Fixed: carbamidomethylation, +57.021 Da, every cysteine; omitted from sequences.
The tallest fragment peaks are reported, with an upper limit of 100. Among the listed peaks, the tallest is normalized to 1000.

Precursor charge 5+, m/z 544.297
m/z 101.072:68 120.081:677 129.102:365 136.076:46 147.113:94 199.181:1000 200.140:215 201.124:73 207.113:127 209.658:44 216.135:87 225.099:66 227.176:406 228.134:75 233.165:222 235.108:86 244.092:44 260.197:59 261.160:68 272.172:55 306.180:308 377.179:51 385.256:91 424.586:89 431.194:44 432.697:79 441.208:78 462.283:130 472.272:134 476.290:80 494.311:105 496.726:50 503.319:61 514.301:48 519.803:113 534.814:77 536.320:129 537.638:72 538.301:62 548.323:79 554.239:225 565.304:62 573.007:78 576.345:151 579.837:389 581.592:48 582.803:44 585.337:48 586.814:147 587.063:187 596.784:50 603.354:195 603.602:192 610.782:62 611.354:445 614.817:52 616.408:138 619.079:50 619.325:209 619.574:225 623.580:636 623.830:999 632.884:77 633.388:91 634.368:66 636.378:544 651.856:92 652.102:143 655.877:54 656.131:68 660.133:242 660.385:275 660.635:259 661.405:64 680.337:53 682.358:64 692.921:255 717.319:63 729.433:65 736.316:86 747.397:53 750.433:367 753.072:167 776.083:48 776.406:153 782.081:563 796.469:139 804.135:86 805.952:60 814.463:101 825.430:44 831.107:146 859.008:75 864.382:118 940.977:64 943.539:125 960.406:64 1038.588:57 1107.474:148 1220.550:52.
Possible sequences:
  ILFSSREEQQDILSKFGKPELPR (0.99)
Explained intensity: 46% | Bonds covered: 15 of 22 | Protein match: Cyclin-G-associated kinase (GAK, O14976) | Taxon: Homo sapiens | Stretches of unproven order: S5-Q9, G17-K18, P22-R23
Fragment assignments: 101.072 immonium Q, 120.081 immonium F, 199.181 a2, 201.124 internal-LS, 207.113 internal-FS-CO, 216.135 internal-SK, 227.176 b2, 233.165 internal-LF-CO, 235.108 internal-FS, 244.092 internal-QD, 261.160 internal-LF, 272.172 y2, 306.180 y5++, 385.256 y3, 424.586 y11+++, 462.283 y12+++, 472.272 y8++, 476.290 internal-LSKF, 514.301 y4, 536.320 y9++, 579.837 y10++, 611.354 y5, 636.378 y11++, 692.921 y12++, 750.433 y13++, 753.072 y19+++, 782.081 y20+++, 796.469 y7, 805.952 y14-NH3++, 814.463 y14++, 831.107 y21+++, 943.539 y8

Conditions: Derived from Homo sapiens. BT-474 cell lysates digested; full proteome fractionated by hydrophilic strong anion exchange (24 fractions) and phosphopeptides enriched and fractionated (4 fractions); LC-MS/MS on a Q Exactive. The sample: material: cultured breast cancer cells. The protease here was trypsin. The method of fragmentation was HCD.